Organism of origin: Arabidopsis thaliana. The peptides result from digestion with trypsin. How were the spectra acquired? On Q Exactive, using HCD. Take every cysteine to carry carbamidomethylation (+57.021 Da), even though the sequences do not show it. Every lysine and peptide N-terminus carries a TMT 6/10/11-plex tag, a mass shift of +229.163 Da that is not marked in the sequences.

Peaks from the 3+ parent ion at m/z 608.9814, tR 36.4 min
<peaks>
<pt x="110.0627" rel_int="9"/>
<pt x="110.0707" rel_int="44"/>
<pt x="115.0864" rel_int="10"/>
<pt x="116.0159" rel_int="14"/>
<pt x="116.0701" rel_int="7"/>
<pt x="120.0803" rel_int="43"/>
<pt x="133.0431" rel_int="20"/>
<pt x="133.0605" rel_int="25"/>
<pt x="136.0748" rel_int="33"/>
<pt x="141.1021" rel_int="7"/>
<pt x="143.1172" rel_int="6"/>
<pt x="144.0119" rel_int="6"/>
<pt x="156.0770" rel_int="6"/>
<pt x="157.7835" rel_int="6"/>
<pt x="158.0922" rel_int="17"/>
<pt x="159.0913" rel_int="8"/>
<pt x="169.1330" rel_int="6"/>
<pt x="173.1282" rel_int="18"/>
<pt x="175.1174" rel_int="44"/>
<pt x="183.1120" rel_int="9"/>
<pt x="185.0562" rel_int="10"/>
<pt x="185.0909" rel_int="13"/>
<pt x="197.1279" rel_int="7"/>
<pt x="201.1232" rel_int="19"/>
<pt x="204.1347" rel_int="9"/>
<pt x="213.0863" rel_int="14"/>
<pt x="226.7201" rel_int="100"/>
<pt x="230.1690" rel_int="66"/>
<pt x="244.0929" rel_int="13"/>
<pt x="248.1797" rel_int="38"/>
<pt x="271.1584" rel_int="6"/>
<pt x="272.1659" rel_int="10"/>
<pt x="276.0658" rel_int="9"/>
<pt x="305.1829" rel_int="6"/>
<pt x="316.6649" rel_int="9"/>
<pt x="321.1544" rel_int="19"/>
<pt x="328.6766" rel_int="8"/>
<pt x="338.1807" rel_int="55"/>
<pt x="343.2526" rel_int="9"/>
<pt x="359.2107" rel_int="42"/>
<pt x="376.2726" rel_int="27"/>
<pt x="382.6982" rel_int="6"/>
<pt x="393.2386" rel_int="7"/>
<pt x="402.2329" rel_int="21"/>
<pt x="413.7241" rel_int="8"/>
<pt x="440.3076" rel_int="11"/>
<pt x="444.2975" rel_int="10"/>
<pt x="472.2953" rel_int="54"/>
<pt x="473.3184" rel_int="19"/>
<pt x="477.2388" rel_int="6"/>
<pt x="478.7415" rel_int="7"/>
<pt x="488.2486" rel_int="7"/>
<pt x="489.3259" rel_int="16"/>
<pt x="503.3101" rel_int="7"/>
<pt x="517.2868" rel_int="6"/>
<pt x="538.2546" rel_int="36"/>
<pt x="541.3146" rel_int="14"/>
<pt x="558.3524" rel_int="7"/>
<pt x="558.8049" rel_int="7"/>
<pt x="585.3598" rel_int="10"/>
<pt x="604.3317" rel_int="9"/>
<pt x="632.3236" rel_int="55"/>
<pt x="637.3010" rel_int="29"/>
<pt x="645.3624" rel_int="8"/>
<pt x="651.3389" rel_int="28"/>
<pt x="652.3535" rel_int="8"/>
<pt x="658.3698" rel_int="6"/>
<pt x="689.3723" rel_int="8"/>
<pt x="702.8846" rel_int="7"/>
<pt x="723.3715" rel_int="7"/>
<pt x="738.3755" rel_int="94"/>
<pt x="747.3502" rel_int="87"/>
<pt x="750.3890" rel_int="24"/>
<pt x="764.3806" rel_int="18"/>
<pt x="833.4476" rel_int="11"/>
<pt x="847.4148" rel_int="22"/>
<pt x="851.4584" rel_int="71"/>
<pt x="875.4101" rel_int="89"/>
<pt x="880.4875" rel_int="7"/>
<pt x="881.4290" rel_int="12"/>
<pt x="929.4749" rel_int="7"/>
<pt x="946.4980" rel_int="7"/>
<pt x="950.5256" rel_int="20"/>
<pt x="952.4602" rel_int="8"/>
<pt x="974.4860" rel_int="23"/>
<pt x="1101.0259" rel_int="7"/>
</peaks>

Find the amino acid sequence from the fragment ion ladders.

Converting the precursor at m/z 608.9814 (3+) to neutral mass gives 1823.922 Da.

The y series goes from the C-terminus, and its starting value is water plus a proton (19.018):
y1 175.1174: +156.0996 = R
y2 338.1807: +163.0633 = Y
y4 538.2546: +200.0739 = a gap that could be A + E
y5 651.3389: +113.0843 = L/I
y6 738.3755: +87.0366 = S
y7 851.4584: +113.0829 = L/I
y8 950.5256: +99.0672 = V
Difference between MH+ and the last y ion: 874.40 = an unread stretch

b series, N-terminal end first, starting from the mass of a proton (1.007):
b1 359.2107: +358.2034 = E with the terminal +229.16
b2 472.2953: +113.0846 = L/I
b3 632.3236: +160.0283 = C(+57.02)
b4 747.3502: +115.0266 = D
b5 875.4101: +128.0599 = Q
b6 974.4860: +99.0759 = V

From these steps alone: ELCDQVLSL(200.0739 Da)YR. L = Leu or Ile.

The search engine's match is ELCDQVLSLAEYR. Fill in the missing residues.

200.0739 = AE (calculated 200.080)
Peptide mass: 1823.929 Da (calculated).

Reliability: 99%
Peak labels: 133.0431: imm C(cam) | 136.0748: imm Y | 158.0922: y1-NH3 | 173.1282: int LS-CO | 175.1174: y1 | 183.1120: int LS-H2O | 201.1232: int LS | 230.1690: cleaved tag | 244.0929: int DQ | 276.0658: int CD | 321.1544: y2-NH3 | 338.1807: y2 | 359.2107: b1 | 444.2975: a2 | 472.2953: b2 | 477.2388: int LAEY | 538.2546: y4 | 604.3317: a3 | 632.3236: b3 | 651.3389: y5 | 652.3535: y5+i | 738.3755: y6 | 747.3502: b4 | 833.4476: y7-H2O | 847.4148: a5 | 851.4584: y7 | 875.4101: b5 | 950.5256: y8 | 974.4860: b6